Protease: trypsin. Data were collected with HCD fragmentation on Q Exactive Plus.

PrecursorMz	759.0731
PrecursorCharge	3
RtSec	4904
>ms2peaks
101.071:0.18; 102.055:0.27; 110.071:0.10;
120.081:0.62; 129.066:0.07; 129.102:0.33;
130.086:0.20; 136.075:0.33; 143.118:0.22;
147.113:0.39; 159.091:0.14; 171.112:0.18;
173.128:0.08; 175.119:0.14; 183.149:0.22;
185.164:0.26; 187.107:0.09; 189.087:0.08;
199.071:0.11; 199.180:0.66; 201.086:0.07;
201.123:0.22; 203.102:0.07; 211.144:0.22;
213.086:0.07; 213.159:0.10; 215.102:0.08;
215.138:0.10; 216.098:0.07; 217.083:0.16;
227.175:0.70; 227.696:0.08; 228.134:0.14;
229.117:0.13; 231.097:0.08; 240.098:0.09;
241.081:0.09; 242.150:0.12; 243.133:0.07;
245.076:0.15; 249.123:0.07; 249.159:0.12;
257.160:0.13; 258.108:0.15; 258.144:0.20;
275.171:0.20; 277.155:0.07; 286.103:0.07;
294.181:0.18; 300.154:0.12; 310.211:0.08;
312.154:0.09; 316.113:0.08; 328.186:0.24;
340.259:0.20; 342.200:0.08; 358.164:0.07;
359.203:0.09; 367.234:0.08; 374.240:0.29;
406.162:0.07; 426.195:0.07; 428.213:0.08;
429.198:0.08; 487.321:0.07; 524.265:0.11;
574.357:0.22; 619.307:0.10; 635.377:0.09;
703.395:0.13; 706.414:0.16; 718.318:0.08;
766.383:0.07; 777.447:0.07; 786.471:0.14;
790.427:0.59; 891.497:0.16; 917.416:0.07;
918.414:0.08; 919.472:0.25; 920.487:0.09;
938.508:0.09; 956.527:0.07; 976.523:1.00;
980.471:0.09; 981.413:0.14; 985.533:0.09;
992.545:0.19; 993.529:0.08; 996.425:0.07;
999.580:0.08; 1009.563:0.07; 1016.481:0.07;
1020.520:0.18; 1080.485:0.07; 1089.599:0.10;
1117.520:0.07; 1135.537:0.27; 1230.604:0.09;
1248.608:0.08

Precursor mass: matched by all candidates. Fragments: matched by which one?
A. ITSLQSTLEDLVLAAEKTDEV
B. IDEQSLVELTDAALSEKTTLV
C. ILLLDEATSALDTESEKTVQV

C. The b and y ion matches total 1 for A, 3 for B and 9 for C.

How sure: 99%
Fragment annotation: Q immonium 101.071 | E immonium 102.055 | a2 199.180 | b2 227.175 | y2-H2O 228.134 | y2-NH3 229.117 | ALD internal 300.154 | DEA internal 316.113 | y3-NH3 328.186 | b3 340.259 | LLD internal 342.200 | LDEA internal 429.198 | y5 574.357 | y6 703.395 | y7 790.427 | y8 919.472 | b9-H2O 938.508 | b9 956.527 | b10-H2O 1009.563 | y9 1020.520 | y10 1135.537